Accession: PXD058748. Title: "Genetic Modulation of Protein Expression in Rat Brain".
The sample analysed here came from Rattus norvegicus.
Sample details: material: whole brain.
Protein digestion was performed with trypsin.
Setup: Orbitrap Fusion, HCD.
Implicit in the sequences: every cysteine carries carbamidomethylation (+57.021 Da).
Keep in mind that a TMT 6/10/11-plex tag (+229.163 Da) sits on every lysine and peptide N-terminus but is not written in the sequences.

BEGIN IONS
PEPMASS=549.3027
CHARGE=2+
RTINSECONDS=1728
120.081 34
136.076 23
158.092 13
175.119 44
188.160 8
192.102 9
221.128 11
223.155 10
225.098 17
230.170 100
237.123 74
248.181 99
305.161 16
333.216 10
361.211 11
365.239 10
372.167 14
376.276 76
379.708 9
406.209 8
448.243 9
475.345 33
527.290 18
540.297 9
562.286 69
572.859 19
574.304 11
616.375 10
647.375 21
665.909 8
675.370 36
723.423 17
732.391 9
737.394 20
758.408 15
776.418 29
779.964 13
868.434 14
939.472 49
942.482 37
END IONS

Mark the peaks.
imm. F 120.08
y_1-NH3 158.09
y_1 175.12
whole tag 230.17
y_2-NH3 305.16
a_1 333.22
b_1 361.21
y_3-NH3 406.21
b_2 448.24
prec-H2O^2+ 540.30
b_3 562.29
a_4 647.38
b_4 675.37
y_6 737.39
b_5-H2O 758.41
b_5 776.42

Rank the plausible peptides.
MSNITFR
How sure: 99%

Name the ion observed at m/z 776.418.
m/z: 776.418 | Ion: b_5 | Description: the first 5 residues (MSNIT), charge 1+

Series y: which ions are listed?
y1 and y6.

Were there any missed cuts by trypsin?
No missed cleavages.